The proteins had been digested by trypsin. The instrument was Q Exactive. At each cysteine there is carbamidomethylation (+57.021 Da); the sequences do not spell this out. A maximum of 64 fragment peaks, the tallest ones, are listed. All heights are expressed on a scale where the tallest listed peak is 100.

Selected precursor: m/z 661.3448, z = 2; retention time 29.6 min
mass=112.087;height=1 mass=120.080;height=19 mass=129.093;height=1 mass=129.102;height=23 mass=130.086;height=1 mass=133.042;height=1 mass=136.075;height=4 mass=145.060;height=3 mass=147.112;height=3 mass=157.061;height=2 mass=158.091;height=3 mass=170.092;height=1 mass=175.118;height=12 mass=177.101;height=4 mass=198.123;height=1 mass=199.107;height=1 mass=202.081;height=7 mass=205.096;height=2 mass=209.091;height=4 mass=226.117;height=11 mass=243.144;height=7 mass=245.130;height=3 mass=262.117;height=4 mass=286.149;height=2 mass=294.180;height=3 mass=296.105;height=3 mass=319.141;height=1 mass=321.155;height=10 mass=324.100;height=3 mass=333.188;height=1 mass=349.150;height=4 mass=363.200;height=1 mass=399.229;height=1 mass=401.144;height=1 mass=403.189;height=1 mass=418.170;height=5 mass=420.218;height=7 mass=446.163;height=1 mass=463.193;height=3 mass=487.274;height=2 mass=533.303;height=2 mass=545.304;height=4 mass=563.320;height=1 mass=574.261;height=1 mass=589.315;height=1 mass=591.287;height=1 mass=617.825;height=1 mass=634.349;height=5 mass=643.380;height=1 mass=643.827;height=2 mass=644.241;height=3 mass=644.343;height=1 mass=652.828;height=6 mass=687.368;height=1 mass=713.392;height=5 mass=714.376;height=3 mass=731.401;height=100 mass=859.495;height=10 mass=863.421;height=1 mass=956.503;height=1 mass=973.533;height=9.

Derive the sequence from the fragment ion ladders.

The precursor sits at m/z 661.3448 with charge 2+, so the neutral mass is 1320.675 Da.

Take water plus a proton (19.018) as the start and read the y series from the C-terminus:
y1 175.118: +156.100 = R
y3 333.188: +158.070 = a mass that would fit A + S, or G + T
y4 420.218: +87.030 = S
y5 533.303: +113.085 = L/I
y6 634.349: +101.046 = T
y7 731.401: +97.052 = P
y8 859.495: +128.094 = K
y9 973.533: +114.038 = N
Mass difference, last y ion to MH+: 348.15 = an open gap

Take a proton (1.007) as the start and read the b series from the N-terminus:
b2 145.060: +144.053 = a mass that would fit G + S
b3 202.081: +57.021 = G
b4 349.150: +147.069 = F
b5 463.193: +114.043 = N
b6 591.287: +128.094 = K

These singly charged ions give only part of the sequence: [gap 144.053]GFNKPTLS[gap 158.070]R. L is written for L/I.

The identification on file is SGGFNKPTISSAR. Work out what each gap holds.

- SG: calculated 144.053, observed 144.053
- SA: calculated 158.069, observed 158.070
Calculated mass 1320.679 Da; observed 1320.675 Da.

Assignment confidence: very strong
Peak labels:
immonium R-NH3 112.09
immonium F 120.08
b2 145.06
y1-NH3 158.09
y1 175.12
internal GF-CO 177.10
internal PT 199.11
b3 202.08
internal GF 205.10
internal NK 243.14
internal FN 262.12
internal GFN 319.14
a4 321.16
y3 333.19
b4 349.15
y4-NH3 403.19
y4 420.22
b5-NH3 446.16
b5 463.19
y9 2+ 487.27
y5 533.30
b6-NH3 574.26
y11 2+ 589.32
b6 591.29
y12 2+ 617.83
y6 634.35
p-NH3 2+ 652.83
y7-H2O 713.39
y7-NH3 714.38
y7 731.40
y8 859.50
y9-NH3 956.50
y9 973.53